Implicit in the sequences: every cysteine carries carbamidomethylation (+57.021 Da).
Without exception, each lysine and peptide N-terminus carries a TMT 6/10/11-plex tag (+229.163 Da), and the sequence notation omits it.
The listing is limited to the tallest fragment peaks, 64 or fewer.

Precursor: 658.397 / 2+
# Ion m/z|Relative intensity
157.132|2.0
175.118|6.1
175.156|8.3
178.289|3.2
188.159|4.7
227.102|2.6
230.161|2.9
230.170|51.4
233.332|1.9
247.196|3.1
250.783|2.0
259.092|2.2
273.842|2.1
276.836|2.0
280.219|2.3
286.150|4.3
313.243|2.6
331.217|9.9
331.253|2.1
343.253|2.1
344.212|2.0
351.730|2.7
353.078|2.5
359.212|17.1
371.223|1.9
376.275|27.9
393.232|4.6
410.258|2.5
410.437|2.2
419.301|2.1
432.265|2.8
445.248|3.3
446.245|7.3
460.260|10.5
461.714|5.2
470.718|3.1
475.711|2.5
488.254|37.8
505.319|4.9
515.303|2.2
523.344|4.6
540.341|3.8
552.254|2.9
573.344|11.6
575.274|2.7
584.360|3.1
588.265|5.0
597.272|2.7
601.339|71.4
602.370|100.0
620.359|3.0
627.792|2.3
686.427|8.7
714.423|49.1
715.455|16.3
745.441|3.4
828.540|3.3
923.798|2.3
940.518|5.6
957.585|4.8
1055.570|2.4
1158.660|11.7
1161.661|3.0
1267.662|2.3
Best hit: EELIPEK
Estimated probability: 98%
Theoretical neutral mass: 1314.7801 Da; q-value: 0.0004; Precursor neutral mass: 1314.779 Da; Stretches of unproven order: none
Fragment assignments:
| m/z | ion |
|---|---|
| 227.102 | int. PE |
| 230.170 | intact tag |
| 331.217 | a1 |
| 359.212 | b1 |
| 376.275 | y1 |
| 460.260 | a2 |
| 488.254 | b2 |
| 505.319 | y2 |
| 573.344 | a3 |
| 584.360 | y3-H2O |
| 601.339 | b3 |
| 602.370 | y3 |
| 686.427 | a4 |
| 714.423 | b4 |
| 715.455 | y4 |
| 828.540 | y5 |
| 940.518 | b6 |
| 957.585 | y6 |

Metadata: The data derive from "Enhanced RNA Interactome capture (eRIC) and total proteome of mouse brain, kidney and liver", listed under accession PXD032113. This one is from Mus musculus. Ex vivo enhanced RNA interactome capture (eRIC) was used to define the RNA-bound proteomes of mouse brain, kidney and liver, comparing UV-crosslinked organ cryosections with non-crosslinked controls and with the total proteome input. Sample conditions: strain: C57BL/6J; genotype: wild type. Proteins were digested with trypsin. Spectra from Orbitrap Fusion Lumos.